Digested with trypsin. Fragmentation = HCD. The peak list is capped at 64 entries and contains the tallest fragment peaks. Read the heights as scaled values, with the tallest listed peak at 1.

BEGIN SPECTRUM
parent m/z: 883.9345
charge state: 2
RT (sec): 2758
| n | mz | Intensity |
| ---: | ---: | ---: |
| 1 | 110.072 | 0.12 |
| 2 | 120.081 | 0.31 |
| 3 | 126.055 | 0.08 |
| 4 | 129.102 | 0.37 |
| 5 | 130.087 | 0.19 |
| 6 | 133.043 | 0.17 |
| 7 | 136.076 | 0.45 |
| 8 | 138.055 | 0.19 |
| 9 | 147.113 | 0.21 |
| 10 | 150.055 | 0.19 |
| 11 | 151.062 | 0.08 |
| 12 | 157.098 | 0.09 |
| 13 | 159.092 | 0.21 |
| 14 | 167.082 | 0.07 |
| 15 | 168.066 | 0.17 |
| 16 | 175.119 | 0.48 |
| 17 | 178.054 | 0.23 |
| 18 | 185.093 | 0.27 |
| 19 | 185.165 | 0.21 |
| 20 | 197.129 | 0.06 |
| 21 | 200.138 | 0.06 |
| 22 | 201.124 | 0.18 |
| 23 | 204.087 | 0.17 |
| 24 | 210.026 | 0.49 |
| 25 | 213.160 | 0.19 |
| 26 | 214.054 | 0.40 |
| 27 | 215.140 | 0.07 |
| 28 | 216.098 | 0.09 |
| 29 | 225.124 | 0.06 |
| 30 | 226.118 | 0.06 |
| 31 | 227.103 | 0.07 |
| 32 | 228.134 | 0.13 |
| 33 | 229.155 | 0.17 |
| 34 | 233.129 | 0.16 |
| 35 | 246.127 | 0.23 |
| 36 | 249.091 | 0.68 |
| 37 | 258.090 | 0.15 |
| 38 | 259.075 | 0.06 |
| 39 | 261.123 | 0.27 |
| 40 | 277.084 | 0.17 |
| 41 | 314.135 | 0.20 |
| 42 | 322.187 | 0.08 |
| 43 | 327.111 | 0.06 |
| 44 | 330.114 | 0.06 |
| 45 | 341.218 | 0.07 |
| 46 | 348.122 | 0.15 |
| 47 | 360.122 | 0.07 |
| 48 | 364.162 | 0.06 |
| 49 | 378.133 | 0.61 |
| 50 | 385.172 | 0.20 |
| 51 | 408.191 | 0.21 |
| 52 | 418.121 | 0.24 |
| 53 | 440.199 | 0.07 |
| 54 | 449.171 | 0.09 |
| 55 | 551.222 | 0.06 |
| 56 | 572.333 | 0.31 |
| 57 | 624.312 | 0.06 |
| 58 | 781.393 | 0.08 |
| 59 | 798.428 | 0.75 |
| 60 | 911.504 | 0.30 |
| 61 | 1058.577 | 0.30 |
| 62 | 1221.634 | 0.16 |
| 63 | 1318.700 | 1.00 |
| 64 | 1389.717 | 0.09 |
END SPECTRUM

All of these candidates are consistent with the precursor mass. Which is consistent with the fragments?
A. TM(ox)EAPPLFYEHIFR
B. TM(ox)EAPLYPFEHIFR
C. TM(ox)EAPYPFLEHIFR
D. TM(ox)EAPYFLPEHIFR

Answer: D, TM(ox)EAPYFLPEHIFR. Totals of matched b and y ions: 9 for A, 9 for B, 10 for C and 12 for D.

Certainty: 99%
Assigned peaks:
110.072 imm(H)
120.081 imm(F)
136.076 imm(Y)
175.119 y1
185.093 b2-CH4SO
227.103 int(PE)
233.129 int(PY-CO)
249.091 b2
259.075 int(M(ox)E-H2O)
261.123 int(PY)
277.084 int(M(ox)E)
314.135 b3-CH4SO
322.187 y2
330.114 int(M(ox)EA-H2O)
348.122 int(M(ox)EA)
360.122 b3-H2O
364.162 int(PEH)
378.133 b3
385.172 b4-CH4SO
408.191 int(PYF)
449.171 b4
572.333 y4
624.312 int(PEHIF)
781.393 y6-NH3
798.428 y6
911.504 y7
1058.577 y8
1221.634 y9
1318.700 y10
1389.717 y11